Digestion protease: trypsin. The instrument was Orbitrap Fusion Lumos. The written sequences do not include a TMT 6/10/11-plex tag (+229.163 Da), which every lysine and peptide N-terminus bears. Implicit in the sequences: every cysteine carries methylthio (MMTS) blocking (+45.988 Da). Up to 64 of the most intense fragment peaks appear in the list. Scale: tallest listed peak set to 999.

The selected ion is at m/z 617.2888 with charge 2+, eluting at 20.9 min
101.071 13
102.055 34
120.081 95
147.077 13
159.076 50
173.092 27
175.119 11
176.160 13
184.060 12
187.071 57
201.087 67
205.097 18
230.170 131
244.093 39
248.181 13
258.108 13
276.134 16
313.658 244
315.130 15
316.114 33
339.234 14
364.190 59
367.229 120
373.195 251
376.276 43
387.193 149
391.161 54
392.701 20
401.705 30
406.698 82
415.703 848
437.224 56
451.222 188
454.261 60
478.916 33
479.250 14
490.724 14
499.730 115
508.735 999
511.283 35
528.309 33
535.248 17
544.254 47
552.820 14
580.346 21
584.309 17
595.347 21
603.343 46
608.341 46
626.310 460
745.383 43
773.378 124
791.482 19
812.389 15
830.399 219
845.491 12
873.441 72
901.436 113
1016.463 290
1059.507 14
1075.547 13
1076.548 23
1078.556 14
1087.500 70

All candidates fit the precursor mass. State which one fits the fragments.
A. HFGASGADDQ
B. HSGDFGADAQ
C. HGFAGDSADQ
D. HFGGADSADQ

Answer: B
Matched b and y ions by option: 4 for A, 15 for B, 6 for C and 6 for D.

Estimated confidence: 99%
Ion assignments: 101.071: immonium Q; 120.081: immonium F; 147.077: y1+; 159.076: internal-AD-CO; 187.071: internal-AD; 201.087: y2-NH3+; 205.097: internal-FG; 230.170: intact tag; 244.093: internal-GAD; 258.108: internal-ADA; 276.134: internal-FGA; 315.130: y3-H2O+; 316.114: y3-NH3+; 339.234: a1+; 367.229: b1+; 387.193: b5++; 391.161: internal-DFGA; 406.698: b6-H2O++; 415.703: b6++; 451.222: b7++; 454.261: b2+; 499.730: b8-H2O++; 508.735: b8++; 511.283: b3+; 535.248: b9-H2O++; 544.254: b9++; 626.310: b4+; 745.383: a5+; 773.378: b5+; 812.389: b6-H2O+; 830.399: b6+; 873.441: a7+; 901.436: b7+; 1016.463: b8+; 1059.507: a9+; 1087.500: b9+